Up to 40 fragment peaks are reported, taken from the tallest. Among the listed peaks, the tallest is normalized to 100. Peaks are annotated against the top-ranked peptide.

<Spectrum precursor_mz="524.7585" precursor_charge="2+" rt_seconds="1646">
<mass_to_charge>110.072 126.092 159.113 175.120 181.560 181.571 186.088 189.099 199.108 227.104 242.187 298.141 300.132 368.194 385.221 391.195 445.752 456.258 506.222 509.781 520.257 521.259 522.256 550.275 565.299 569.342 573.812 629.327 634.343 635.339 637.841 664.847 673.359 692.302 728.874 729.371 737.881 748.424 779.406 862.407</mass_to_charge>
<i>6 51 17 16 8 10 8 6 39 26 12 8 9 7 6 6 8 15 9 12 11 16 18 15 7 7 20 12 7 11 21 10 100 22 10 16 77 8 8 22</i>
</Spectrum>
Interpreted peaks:
175.120: y1
391.195: y3
506.222: y4
692.302: y5
862.407: y6
159.113: a2
126.092: imm. K(ac)-NH3
Rank 1: SVK[+42.0106]WDESR (prob. 90%)
Molecular formula: C45H69N13O16
Calculated monoisotopic mass: 1047.4985 Da
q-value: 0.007
Species: Saccharomyces cerevisiae
Precursor neutral mass: 1047.502 Da
Cleavage: one end was not made by the enzyme
Order not shown by the fragments: S1-V2, E6-S7

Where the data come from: The sample was sourced from Saccharomyces cerevisiae. The sample: material: cells; medium: medium lacking leucine and uracil. Enzymatic digestion was performed using trypsin. The instrument in this experiment was Orbitrap Eclipse; ions were fragmented by HCD.